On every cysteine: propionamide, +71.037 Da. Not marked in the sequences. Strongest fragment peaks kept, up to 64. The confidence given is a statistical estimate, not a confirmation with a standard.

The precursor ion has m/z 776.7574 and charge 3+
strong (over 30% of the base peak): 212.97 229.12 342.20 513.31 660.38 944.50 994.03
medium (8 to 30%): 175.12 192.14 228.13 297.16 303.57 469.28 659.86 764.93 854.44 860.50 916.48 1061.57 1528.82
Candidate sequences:
1) LDLVGSSQPIKESNSLFPAGIR | 0.90
PTMs: none
Elemental formula: C103H170N28O33
Error: +0.8 ppm
Explained intensity: 74%
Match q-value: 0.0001
Organism: Bos taurus
Observed mass: 2327.250 Da
Assignments:
  175.12 y1
  229.12 b2
  342.20 b3
  513.31 y5
  659.86 y12++
  660.38 y6
  764.93 y14++
  860.50 y8
  944.50 y18++
  994.03 y19++
  1061.57 y10
  1528.82 y14

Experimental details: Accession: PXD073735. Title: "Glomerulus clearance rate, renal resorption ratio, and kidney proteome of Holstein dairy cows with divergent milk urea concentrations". The biological material was derived from Bos taurus. Sample details: strain: German Holstein; material: kidney cortex and medulla; medium: total mixed ration, 15% crude protein. Cleavage enzyme: trypsin. The instrument in this experiment was Q Exactive HF.